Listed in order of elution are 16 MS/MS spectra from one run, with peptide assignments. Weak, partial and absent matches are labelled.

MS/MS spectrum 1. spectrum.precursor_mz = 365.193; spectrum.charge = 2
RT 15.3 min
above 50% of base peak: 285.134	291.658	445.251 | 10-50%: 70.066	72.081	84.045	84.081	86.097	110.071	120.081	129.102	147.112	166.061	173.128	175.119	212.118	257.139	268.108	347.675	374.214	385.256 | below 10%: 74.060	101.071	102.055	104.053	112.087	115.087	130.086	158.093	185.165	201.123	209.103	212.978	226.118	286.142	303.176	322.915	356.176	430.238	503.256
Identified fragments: 175.119 (y1 +R), 303.176 (y3 +GA), 374.214 (y4 +A), 445.251 (y5 +A), 291.658 (y6(2+) +H), 285.134 (b2 +FH), 158.093 (y1-NH3), 257.139 (a2), 209.103 (int HA), 110.071 (immonium H), 112.087 (immonium R-NH3), 120.081 (immonium F)
Suggested sequence: FHAAGAR, probability 99%
Modifications: none
Chemical formula: C32H48N12O8
Monoisotopic mass: 728.3718 Da
Matched intensity: 50%

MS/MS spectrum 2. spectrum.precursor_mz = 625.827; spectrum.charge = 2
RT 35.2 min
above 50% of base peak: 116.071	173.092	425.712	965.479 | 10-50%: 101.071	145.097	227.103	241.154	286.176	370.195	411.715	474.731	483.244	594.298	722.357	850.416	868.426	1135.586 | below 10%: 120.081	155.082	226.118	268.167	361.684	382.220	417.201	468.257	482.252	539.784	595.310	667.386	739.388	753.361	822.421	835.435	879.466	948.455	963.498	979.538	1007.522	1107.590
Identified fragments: 116.071 (y1 +P), 868.426 (y9), 965.479 (y10 +P), 483.244 (y10(2+)), 539.784 (y11(2+) +L), 173.092 (b2 +TA), 286.176 (b3 +L), 667.386 (b7), 879.466 (b9 +PN(deam)), 1007.522 (b11 +GA), 1135.586 (b12 +Q), 226.118 (y2-H2O), 227.103 (y2-NH3), 948.455 (y10-NH3), 474.731 (y10-NH3(2+)), 155.082 (b2-H2O), 268.167 (b3-H2O), 145.097 (a2), 979.538 (a11), 1107.590 (a12), 382.220 (int PGAR), 594.298 (int PGARPN(deam)), 101.071 (immonium Q)
Suggested sequence: TALPGARPN(deam)GAQP, probability 90%
Modifications: deamidation on N9
Chemical formula: C53H87N17O18
Monoisotopic mass: 1249.6415 Da
Matched intensity: 69%

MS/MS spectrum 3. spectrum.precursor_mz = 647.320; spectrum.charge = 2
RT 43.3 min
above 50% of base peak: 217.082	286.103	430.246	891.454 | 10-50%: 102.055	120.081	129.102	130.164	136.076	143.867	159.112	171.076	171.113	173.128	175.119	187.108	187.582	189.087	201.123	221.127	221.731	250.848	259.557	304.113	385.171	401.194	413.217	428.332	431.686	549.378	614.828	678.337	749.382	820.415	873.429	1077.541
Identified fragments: 678.337 (y5), 749.382 (y6 +A), 820.415 (y7 +A), 891.454 (y8 +A), 1077.541 (y10 +SV), 217.082 (b2 +TD), 304.113 (b3 +S), 129.102 (y1-H2O), 430.246 (y3-H2O), 873.429 (y8-H2O), 286.103 (b3-H2O), 385.171 (b4-H2O), 189.087 (a2), 159.112 (int SV-CO), 171.113 (int VA), 187.108 (int SV), 102.055 (immonium E)
Suggested sequence: TDSVAAATEW(ox)VK, probability 70%; else something unlisted, probability 30%

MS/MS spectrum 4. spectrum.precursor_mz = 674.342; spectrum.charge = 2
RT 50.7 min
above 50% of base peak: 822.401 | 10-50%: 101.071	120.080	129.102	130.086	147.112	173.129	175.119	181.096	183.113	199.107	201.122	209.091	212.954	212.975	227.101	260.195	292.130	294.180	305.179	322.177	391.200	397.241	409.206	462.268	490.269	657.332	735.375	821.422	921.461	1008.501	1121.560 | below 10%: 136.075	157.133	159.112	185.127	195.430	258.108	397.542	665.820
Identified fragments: 147.112 (y1 +K), 260.195 (y2 +L), 735.375 (y6), 822.401 (y7 +S), 921.461 (y8 +V), 1008.501 (y9 +S), 227.101 (b2 +EP), 129.102 (y1-H2O), 130.086 (y1-NH3), 209.091 (b2-H2O), 322.177 (b3-H2O), 409.206 (b4-H2O), 199.107 (a2), 665.820 (prec-NH3(2+)), 173.129 (int IS-CO), 183.113 (int IS-H2O), 201.122 (int IS), 258.108 (int QQ(deam)), 397.241 (int PISV), 101.071 (immonium Q)
Suggested sequence: EPISVSSQQ(deam)MLK, probability 50%; else EPISVSSQ(deam)QMLK, probability 45%

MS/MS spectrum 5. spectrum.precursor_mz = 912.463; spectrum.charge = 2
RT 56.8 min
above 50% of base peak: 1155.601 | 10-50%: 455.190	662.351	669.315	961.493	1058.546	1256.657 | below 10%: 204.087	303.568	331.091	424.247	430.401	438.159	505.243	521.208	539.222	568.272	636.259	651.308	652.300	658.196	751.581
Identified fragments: 662.351 (y5), 961.493 (y8 +PTT), 1058.546 (y9 +P), 1155.601 (y10 +P), 1256.657 (y11 +T), 455.190 (b5), 568.272 (b6 +L), 669.315 (b7 +T), 438.159 (b5-NH3), 651.308 (b7-H2O), 652.300 (b7-NH3)
Suggested sequence: DGPNALTPPPTTPEW(kyn)VK, probability 35%; else something unlisted, probability 65%

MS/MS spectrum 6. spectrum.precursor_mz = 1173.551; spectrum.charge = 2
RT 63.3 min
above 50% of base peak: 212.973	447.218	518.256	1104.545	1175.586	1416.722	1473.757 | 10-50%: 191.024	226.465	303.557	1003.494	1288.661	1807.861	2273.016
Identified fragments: 447.218 (y4), 518.256 (y5 +A), 1003.494 (y10), 1104.545 (y11 +T), 1175.586 (y12 +A), 1288.661 (y13 +L), 1416.722 (y15 +GA), 1473.757 (y16 +G), 1807.861 (y20)
Suggested sequence: SSSGGYGGGYGGALATSDGLLAGNEK, probability 90%
Modifications: none
Chemical formula: C98H152N28O39
Monoisotopic mass: 2345.0771 Da
Matched intensity: 70%

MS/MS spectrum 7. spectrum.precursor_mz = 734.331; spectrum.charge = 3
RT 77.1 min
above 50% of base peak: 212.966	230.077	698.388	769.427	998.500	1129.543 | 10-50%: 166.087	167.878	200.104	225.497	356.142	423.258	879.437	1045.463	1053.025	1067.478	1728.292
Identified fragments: 423.258 (y3 +YIK), 698.388 (y5 +FQ), 769.427 (y6 +A), 998.500 (y8 +DN), 1129.543 (y9 +M), 200.104 (b2 +AQ), 230.077 (int N(deam)GG)
Suggested sequence: AQGNQGC(pam)N(deam)GGLMDNAFQYIK, probability 70%; else AQGN(deam)QGC(pam)NGGLMDNAFQYIK, probability 15%; else something unlisted, probability 15%

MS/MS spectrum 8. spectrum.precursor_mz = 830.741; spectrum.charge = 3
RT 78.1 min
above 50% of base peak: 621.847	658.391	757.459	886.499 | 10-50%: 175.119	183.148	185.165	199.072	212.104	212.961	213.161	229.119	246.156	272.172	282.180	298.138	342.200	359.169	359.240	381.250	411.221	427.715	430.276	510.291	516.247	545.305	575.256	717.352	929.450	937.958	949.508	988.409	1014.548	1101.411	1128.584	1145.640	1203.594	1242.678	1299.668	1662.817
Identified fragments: 175.119 (y1 +R), 246.156 (y2 +A), 359.240 (y3 +I), 430.276 (y4 +A), 545.305 (y5 +D), 658.391 (y6 +I), 757.459 (y7 +V), 886.499 (y8 +E), 1014.548 (y9 +Q), 1128.584 (y10 +N), 1299.668 (y12 +GN), 1662.817 (y15 +FSE), 937.958 (y17(2+) +PN(deam)), 213.161 (b2 +LV), 342.200 (b3 +E), 516.247 (b4 +C(pam)), 929.450 (y17-NH3(2+)), 185.165 (a2), 229.119 (int VE)
Suggested sequence: LVEC(pam)VPN(deam)FSEGNNQEVIDAIAR selected as M+1, probability 65%; else LVEC(pam)VPNFSEGNNQEVIDAIAR selected as M+2, probability 25%

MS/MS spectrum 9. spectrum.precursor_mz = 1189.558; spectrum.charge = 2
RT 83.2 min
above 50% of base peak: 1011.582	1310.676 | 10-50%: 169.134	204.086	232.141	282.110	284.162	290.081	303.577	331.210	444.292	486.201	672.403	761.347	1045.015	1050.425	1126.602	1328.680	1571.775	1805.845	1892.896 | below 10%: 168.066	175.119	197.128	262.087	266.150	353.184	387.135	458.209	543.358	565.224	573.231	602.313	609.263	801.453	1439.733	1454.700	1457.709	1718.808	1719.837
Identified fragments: 175.119 (y1 +R), 232.141 (y2 +G), 331.210 (y3 +V), 444.292 (y4 +I), 543.358 (y5 +V), 672.403 (y6 +E), 801.453 (y7 +E), 1011.582 (y9 +PL), 1126.602 (y10 +D), 1328.680 (y11 +W(ox)), 1457.709 (y12 +E), 1571.775 (y13 +N), 1718.808 (y14 +F), 1805.845 (y15 +S), 1892.896 (y16 +S), 1045.015 (y18(2+) +PV), 290.081 (b2 +DC(pam)), 387.135 (b3 +P), 486.201 (b4 +V), 573.231 (b5 +S), 1050.425 (b9), 1310.676 (y11-H2O), 1439.733 (y12-H2O), 262.087 (a2), 458.209 (a4), 169.134 (int PV-CO), 197.128 (int PV), 266.150 (int PVS-H2O), 284.162 (int PVS)
Suggested sequence: DC(pam)PVSSFNEW(ox)DPLEEVIVGR, probability 90%
Modifications: propionamide on C2 and oxidation on W10
Chemical formula: C104H156N26O36S
Monoisotopic mass: 2377.0896 Da
Matched intensity: 83%

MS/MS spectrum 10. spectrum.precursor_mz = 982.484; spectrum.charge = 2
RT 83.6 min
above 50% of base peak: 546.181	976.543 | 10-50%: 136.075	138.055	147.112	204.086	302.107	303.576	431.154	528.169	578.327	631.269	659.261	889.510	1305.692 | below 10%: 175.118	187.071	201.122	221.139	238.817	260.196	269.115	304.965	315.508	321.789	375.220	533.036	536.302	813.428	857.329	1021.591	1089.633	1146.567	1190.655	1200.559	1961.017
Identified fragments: 147.112 (y1 +K), 260.196 (y2 +I), 578.327 (y5 +GFN), 889.510 (y8 +PTL), 976.543 (y9 +S), 1089.633 (y10 +I), 1190.655 (y11 +T), 1305.692 (y12 +D), 431.154 (b4), 546.181 (b5 +D), 659.261 (b6 +I), 528.169 (b5-H2O), 857.329 (b8-H2O), 631.269 (a6), 187.071 (int GE), 201.122 (int IS)
Suggested sequence: FN(-nh3)GEDIDTISPTLGFNIK, probability 70%; else something unlisted, probability 30%

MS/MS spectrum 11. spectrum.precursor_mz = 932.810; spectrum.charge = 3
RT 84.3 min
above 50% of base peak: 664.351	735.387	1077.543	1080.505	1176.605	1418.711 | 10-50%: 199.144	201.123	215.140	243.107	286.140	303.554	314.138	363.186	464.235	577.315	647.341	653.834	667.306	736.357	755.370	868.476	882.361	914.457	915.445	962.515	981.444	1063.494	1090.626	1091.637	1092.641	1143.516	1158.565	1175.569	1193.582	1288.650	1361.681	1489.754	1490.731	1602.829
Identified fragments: 363.186 (y3 +SEK), 464.235 (y4 +T), 577.315 (y5 +L), 664.351 (y6 +S), 735.387 (y7 +A), 962.515 (y9 +NL), 1077.543 (y10 +D), 1176.605 (y11 +V), 1361.681 (y13 +GQ), 1418.711 (y14 +G), 1489.754 (y15 +A), 1602.829 (y16 +L), 199.144 (b2 +VV), 736.357 (b7), 981.444 (b9 +MN), 1080.505 (b10 +V), 1193.582 (b11 +I), 1175.569 (b11-H2O), 1288.650 (b12-H2O), 201.123 (int SL), 215.140 (int LT), 243.107 (int GGQ)
Suggested sequence: VVSTFSDMNVILAGGQVDNLASLTSEK selected as M+1, probability 99%
Modifications: none
Chemical formula: C120H199N31O43S
Monoisotopic mass: 2794.4059 Da
Matched intensity: 70%

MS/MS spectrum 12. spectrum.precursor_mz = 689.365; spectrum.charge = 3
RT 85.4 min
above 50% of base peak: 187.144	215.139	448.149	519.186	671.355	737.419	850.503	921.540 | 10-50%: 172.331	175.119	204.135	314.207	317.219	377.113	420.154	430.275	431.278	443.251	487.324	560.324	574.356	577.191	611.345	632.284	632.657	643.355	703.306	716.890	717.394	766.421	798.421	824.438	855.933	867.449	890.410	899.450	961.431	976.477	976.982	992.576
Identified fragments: 204.135 (y2 +GK), 317.219 (y3 +L), 487.324 (y5 +GL), 574.356 (y6 +S), 737.419 (y7 +Y), 850.503 (y8 +I), 921.540 (y9 +A), 992.576 (y10 +A), 215.139 (b2 +TL), 314.207 (b3 +V), 443.251 (b4 +E), 611.345 (b6 +PA), 961.431 (b10), 187.144 (a2), 377.113 (int PAC(triox)G), 448.149 (int PAC(triox)GA), 519.186 (int PAC(triox)GAA)
Suggested sequence: TLVEPAC(triox)GAALAAIYSGLLGK, probability 85%; else something unlisted, probability 15%
Modifications: trioxidation on C7
Chemical formula: C91H152N22O30S
Monoisotopic mass: 2065.0765 Da
Matched intensity: 60%

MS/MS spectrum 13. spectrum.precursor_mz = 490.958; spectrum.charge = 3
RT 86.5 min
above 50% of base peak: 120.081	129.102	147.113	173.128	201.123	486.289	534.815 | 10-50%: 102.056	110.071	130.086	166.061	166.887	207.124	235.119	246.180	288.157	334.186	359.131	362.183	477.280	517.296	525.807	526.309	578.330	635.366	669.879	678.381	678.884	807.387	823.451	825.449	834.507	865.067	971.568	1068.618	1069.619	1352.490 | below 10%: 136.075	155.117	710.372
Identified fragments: 147.113 (y1 +K), 246.180 (y2 +V), 834.507 (y8), 971.568 (y9 +H), 486.289 (y9(2+)), 1068.618 (y10 +P), 534.815 (y10(2+)), 578.330 (y11(2+) +S), 678.381 (y13(2+) +SL), 201.123 (b2 +LS), 129.102 (y1-H2O), 130.086 (y1-NH3), 477.280 (y9-H2O(2+)), 525.807 (y10-H2O(2+)), 669.879 (y13-NH3(2+)), 173.128 (a2), 207.124 (int PH-CO), 235.119 (int PH), 288.157 (int SLS), 110.071 (immonium H), 120.081 (immonium F), 526.309 (y10-H2O(2+) 13C), 678.884 (y13(2+) 13C), 1069.619 (y10 13C)
Suggested sequence: LSLSPHGTFLGLVK selected as M+2, probability 99%
Modifications: none
Chemical formula: C69H113N17O18
Monoisotopic mass: 1467.8449 Da
Matched intensity: 83%

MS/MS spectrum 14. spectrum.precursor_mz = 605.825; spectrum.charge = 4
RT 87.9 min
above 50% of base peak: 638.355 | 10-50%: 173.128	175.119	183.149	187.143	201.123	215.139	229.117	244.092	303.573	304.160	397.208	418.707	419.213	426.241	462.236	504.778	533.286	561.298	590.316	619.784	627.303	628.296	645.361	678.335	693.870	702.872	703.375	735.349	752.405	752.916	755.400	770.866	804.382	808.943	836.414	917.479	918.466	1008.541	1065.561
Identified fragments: 175.119 (y1 +R), 304.160 (y2 +E), 627.303 (y5 +PPE), 755.400 (y6 +K), 1008.541 (y9 +PGV), 504.778 (y9(2+)), 1065.561 (y10 +G), 533.286 (y10(2+)), 638.355 (y12(2+) +PL), 702.872 (y13(2+) +E), 752.405 (y14(2+) +V), 808.943 (y15(2+) +L), 462.236 (b4), 561.298 (b5 +V), 804.382 (b7 +DQ), 917.479 (b8 +L), 693.870 (y13-H2O(2+)), 201.123 (int VE-CO), 229.117 (int VE), 244.092 (int DQ), 397.208 (int EPLG), 703.375 (y13(2+) 13C)
Suggested sequence: KM(diox)GLVDQLVEPLGPGVKPPEER, probability 85%; else something unlisted, probability 15%
Modifications: dioxidation on M2
Chemical formula: C106H178N28O34S
Monoisotopic mass: 2419.2781 Da
Matched intensity: 66%

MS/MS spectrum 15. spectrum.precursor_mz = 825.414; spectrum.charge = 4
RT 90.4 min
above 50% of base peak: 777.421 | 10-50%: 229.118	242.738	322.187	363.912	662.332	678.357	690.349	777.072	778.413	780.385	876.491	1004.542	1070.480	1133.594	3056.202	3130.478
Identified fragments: 322.187 (y2 +FR), 678.357 (y5 +NEL), 777.421 (y6 +V), 876.491 (y7 +V), 1004.542 (y8 +Q), 1133.594 (y9 +E), 229.118 (int DL)
Suggested sequence: AFSDLTSQLHITPGTAYQSFEQVVNELFR, probability 60%; else something unlisted, probability 40%

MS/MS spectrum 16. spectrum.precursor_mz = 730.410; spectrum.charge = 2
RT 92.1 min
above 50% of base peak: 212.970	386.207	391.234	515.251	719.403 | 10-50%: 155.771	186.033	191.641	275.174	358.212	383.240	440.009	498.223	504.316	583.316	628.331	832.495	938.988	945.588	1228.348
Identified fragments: 391.234 (y3 +PFK), 504.316 (y4 +L), 719.403 (y6 +SQ), 832.495 (y7 +L), 945.588 (y8 +L), 386.207 (b3 +(fo)-KTQ), 515.251 (b4 +E), 628.331 (b5 +L), 498.223 (b4-NH3), 358.212 (a3)
Suggested sequence: (fo)-KTQELLSQLPFK, probability 80%; else K(fo)TQELLSQLPFK, probability 10%

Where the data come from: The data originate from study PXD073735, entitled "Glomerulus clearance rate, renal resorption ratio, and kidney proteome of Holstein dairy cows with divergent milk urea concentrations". The sample material stems from Bos taurus. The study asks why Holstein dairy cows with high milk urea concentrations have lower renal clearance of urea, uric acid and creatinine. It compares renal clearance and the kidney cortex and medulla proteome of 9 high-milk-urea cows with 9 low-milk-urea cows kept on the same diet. The sample: strain: German Holstein; material: kidney cortex and medulla; medium: total mixed ration, 15% crude protein. Digestion: trypsin. Instrument = Q Exactive HF.